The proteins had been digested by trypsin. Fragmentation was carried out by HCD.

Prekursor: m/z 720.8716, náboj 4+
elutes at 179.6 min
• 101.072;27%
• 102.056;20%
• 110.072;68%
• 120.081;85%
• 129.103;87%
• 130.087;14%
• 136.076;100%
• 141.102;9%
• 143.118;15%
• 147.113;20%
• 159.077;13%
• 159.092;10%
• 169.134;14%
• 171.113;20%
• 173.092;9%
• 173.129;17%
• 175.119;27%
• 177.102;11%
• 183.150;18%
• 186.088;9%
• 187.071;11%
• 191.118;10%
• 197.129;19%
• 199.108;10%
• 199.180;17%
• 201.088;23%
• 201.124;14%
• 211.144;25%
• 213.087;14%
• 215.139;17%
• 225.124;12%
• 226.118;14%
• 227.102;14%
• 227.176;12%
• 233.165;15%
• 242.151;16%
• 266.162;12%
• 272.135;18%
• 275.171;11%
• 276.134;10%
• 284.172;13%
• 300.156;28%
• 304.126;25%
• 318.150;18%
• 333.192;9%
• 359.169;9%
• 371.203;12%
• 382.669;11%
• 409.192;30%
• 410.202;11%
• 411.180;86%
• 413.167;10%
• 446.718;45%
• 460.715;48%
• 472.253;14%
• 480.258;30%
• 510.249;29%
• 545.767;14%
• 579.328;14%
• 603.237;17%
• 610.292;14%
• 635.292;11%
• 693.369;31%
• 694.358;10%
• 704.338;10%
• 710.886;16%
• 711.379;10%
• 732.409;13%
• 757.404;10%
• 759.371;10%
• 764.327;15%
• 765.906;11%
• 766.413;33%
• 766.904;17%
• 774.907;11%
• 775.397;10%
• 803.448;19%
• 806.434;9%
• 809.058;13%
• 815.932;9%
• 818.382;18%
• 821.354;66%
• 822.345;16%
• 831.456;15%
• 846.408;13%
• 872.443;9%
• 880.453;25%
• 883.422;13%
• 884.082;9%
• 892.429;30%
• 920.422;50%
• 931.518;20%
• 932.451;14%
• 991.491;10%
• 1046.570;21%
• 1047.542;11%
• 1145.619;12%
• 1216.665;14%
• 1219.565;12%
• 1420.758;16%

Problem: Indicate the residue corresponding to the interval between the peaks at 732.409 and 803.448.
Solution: Observed difference: 71.039. Matching residue: alanine (A). Residue mass: 71.037.

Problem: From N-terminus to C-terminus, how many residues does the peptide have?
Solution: 26 amino acid residues.

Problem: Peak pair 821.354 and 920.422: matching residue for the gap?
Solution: The interval measures 99.068 and matches valine (V), residue mass 99.068.

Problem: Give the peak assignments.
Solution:
147.11 → y(1) +K
284.17 → y(2) +H
371.20 → y(3) +S
472.25 → y(4) +T
732.41 → y(6) +FL
803.45 → y(7) +A
1046.57 → y(9) +DK
1145.62 → y(10) +V
1216.67 → y(11) +A
1420.76 → y(13) +GF
710.89 → y(13)^2
774.91 → y(14)^2 +Q
831.46 → y(15)^2 +L
272.14 → b(2) +DR
409.19 → b(3) +H
635.29 → b(5) +PE
318.15 → b(5)^2
764.33 → b(6) +E
382.67 → b(6)^2
821.35 → b(7) +G
411.18 → b(7)^2
920.42 → b(8) +V
460.72 → b(8)^2
510.25 → b(9)^2 +V
545.77 → b(10)^2 +A
1219.57 → b(11) +E
610.29 → b(11)^2
759.37 → b(14)^2 +LQG
129.10 → y(1)-18
130.09 → y(1)-17
266.16 → y(2)-18
177.10 → y(3)-18^2
765.91 → y(14)-18^2
892.43 → a(8)
143.12 → int VA-28
159.08 → int EG-28
171.11 → int VA
173.09 → int AE-28
186.09 → int QG
187.07 → int EG
197.13 → int LT-18
199.11 → int PE-28
201.09 → int AE
215.14 → int LT
227.10 → int PE
242.15 → int LQ
276.13 → int GFA
300.16 → int VAE
413.17 → int PEEG
101.07 → imm Q
102.06 → imm E
110.07 → imm H
120.08 → imm F

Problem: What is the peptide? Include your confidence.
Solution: DRHPEEGVVAELQGFAVDKAFLTSHK
Reliability: 99%

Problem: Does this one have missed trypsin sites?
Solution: 2; cleavage was missed after R2 and K19.

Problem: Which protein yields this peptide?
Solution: CKLF-like MARVEL transmembrane domain-containing protein 5 (CMTM5, Q96DZ9), residues 9 to 34.

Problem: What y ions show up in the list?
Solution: y1, y2, y3, y4, y6, y7, y9, y10, y11, y13, y14 and y15.

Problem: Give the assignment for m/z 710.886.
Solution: The ion y(13)^2 gives the peak at m/z 710.886; it corresponds to the last 13 residues (GFAVDKAFLTSHK), charge 2+.